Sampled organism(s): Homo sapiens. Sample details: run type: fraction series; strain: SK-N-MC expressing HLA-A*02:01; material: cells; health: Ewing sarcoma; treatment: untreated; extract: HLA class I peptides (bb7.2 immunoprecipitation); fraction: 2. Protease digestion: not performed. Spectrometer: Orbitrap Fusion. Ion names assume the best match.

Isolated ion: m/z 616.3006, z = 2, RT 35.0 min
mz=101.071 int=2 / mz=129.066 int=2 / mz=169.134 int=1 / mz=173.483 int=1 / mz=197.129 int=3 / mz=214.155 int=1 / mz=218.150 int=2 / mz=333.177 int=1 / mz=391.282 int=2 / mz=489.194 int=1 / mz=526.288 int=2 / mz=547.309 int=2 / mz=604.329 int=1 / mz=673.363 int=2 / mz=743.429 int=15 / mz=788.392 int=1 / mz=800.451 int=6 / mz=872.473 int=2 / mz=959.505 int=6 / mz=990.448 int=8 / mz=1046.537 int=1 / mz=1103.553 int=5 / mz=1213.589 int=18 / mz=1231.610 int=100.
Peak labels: a1 at 101.07, a2 at 214.16, y5 at 673.36, y6 at 788.39, y8 at 990.45, y9 at 1103.55
Suggested sequence: QLSDDERQQL
ID confidence: 0.90
Mods: none; Molecular formula: C49H82N16O21; Theoretical neutral mass: 1230.5840 Da; Cleavages seen: 4 of 9; From protein: RNA polymerase-associated protein LEO1 (LEO1, Q8WVC0); Position in protein: 195-204; Taxon: Homo sapiens; Residues whose order the peaks leave open: S3-D4, E6-L10